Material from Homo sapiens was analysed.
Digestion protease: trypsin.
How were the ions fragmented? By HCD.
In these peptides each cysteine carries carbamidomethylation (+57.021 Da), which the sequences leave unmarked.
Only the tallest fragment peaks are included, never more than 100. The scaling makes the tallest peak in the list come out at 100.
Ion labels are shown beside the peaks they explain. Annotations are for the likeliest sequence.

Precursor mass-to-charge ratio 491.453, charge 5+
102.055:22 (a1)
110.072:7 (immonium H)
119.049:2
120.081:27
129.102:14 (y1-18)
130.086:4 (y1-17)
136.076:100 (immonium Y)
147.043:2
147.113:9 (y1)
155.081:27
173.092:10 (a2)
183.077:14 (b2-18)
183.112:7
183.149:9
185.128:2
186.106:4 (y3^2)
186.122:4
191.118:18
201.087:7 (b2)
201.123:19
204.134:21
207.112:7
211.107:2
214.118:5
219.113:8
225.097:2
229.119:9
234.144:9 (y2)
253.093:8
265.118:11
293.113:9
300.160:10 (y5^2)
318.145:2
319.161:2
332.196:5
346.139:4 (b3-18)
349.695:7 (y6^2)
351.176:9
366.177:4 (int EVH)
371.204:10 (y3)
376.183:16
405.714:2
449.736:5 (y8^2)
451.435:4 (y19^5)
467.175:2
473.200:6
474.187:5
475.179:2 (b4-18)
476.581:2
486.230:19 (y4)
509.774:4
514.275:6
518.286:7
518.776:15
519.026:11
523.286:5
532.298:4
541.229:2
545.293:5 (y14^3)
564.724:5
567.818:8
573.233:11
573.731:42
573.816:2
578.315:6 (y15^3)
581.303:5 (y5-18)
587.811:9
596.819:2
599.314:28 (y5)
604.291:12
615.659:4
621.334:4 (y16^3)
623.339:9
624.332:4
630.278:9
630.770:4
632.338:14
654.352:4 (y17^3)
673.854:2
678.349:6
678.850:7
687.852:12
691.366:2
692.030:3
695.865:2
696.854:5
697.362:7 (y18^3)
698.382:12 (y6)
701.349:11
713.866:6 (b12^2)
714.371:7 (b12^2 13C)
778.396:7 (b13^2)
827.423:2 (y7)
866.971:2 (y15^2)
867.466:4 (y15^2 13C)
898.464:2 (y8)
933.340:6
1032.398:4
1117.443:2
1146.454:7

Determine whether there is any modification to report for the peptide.
No, there is none to report.

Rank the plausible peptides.
EAYEVEVHRLLSEAEVLDHSK, secure